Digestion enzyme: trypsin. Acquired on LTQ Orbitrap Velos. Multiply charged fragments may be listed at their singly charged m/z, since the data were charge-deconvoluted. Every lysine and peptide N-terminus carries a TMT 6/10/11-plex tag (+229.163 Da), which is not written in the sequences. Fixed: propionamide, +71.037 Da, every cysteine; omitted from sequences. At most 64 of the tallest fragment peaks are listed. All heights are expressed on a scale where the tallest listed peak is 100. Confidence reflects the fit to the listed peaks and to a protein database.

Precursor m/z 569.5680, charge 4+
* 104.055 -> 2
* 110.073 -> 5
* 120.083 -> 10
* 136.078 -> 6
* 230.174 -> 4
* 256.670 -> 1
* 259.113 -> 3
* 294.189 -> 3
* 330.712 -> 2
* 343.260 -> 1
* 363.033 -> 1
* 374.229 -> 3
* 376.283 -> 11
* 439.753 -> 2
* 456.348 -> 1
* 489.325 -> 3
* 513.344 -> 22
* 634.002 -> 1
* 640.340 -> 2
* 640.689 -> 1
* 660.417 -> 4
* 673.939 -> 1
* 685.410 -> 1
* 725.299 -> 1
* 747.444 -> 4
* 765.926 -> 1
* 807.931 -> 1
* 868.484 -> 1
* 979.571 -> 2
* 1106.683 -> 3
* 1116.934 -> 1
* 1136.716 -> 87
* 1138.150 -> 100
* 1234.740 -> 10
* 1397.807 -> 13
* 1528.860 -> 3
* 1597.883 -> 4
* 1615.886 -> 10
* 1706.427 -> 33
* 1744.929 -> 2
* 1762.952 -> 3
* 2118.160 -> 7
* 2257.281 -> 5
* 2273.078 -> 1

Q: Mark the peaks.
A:
376.283 → y1
513.344 → y2
660.417 → y3
330.712 → y3 2+
747.444 → y4
374.229 → y4 2+
439.753 → y5 2+
489.325 → b4 2+
1106.683 → b5
1234.740 → b6
1397.807 → b7
1528.860 → b8
1615.886 → b9
1762.952 → b10
1597.883 → b9-H2O
1744.929 → b10-H2O
1138.150 → parent 2+
104.055 → imm M
110.073 → imm H
120.083 → imm F
136.078 → imm Y
230.174 → cleaved tag

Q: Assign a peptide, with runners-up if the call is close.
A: YKQVEQYMSFHK - 0.99

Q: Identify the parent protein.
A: Potassium/sodium hyperpolarization-activated cyclic nucleotide-gated channel 1 (Hcn1, O88704), residues 400 to 411 (not unique: other genes encoding it, 3).

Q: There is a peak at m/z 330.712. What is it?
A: At m/z 330.712 the ion is y3 2+, which denotes the last 3 residues (FHK), charge 2+.

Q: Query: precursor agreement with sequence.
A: The expected m/z is 569.5683, making the error -0.5 ppm.